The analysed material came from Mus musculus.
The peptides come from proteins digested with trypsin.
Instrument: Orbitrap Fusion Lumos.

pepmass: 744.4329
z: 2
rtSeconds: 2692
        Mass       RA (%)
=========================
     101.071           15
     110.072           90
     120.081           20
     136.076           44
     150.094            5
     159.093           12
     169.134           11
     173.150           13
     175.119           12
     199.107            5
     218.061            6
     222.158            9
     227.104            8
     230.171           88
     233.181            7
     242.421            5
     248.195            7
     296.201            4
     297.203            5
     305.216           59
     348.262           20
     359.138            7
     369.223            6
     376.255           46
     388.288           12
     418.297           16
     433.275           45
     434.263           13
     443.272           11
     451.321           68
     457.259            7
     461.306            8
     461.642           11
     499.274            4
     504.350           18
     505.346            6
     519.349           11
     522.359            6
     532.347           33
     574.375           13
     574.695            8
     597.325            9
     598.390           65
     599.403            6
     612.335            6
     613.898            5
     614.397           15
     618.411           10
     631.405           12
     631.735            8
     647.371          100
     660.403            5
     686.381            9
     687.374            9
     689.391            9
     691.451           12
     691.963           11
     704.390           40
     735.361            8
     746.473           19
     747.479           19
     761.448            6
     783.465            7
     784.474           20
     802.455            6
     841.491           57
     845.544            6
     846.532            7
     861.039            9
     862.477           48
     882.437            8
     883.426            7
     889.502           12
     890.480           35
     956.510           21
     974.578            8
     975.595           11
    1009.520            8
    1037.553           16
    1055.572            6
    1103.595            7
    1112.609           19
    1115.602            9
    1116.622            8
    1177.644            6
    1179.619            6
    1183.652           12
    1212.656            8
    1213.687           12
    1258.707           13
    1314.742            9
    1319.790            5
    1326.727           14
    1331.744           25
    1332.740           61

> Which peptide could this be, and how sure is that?
  [TMTpro]-AGVDGWFK[TMTpro] (99%)

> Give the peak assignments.
647.371 [b4], 451.321 [y1], 598.390 [y2], 305.216 [cleaved tag], 841.491 [y4], 862.477 [a6], 376.255 [b1], 433.275 [b2], 704.390 [b5], 890.480 [b6], 532.347 [b3], 956.510 [y5], 120.081 [imm(F)], 348.262 [a1], 784.474 [y3], 1112.609 [y7], 504.350 [a3], 1037.553 [b7], 159.093 [imm(W)], 686.381 [b5-H2O], 359.138 [DGW internal], 1055.572 [y6]

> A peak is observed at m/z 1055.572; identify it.
For m/z 1055.572, the assignment is y6: the last 6 residues (VDGWFK), charge 1+.

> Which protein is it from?
Protein kinase C beta type (Prkcb, P68404), residues 269 to 276.

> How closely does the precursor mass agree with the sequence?
Expected m/z 744.4287; deviation +5.6 ppm.